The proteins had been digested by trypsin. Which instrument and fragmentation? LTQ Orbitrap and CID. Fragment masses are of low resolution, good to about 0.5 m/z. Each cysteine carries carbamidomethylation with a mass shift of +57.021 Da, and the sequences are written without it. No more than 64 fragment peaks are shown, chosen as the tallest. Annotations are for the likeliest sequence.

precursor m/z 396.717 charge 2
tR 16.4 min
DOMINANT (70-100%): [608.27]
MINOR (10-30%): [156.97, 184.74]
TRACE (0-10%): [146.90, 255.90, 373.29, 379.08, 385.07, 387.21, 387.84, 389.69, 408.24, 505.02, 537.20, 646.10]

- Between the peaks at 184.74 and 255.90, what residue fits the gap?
  Peak-to-peak difference 71.16; matches alanine (A), residue mass 71.04.

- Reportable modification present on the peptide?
  None to report.

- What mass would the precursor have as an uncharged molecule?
  The calculation (m/z − 1.00728) × 2 returns 791.419 Da.

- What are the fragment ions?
  537.20 = y4; 608.27 = y5 +A; 184.74 = b2 +AI; 255.90 = b3 +A; 385.07 = b4 +E; 156.97 = a2; 387.84 = precursor-H2O++

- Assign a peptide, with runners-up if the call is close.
  AIAEFNK
Assignment confidence: 99%
Alternatives: -